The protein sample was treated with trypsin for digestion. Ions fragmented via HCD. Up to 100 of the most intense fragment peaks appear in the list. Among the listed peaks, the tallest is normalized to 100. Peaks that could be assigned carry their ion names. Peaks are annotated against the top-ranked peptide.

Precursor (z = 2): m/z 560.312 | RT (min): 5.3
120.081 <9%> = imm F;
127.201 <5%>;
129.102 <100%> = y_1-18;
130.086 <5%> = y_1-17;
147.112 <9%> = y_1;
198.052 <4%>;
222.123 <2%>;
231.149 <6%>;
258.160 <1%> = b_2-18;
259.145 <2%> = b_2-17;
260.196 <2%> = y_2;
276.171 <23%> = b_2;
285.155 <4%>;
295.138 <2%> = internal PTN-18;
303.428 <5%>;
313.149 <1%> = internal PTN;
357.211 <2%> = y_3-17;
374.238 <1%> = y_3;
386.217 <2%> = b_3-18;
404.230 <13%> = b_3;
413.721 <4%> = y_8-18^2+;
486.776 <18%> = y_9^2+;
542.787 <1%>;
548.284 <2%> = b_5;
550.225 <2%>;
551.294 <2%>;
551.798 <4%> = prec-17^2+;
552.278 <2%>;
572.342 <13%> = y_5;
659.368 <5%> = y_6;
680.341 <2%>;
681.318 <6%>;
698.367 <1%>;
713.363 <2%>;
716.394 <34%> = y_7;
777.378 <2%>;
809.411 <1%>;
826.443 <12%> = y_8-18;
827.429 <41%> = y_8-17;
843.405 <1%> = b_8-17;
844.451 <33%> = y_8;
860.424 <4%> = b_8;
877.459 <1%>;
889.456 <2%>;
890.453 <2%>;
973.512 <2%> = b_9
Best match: FKQGSPTNIK
Assignment confidence: 0.99
Modified residues: none
Formula: C50H82N14O15
Monoisotopic mass: 1118.6084 Da
Measured neutral mass: 1118.609 Da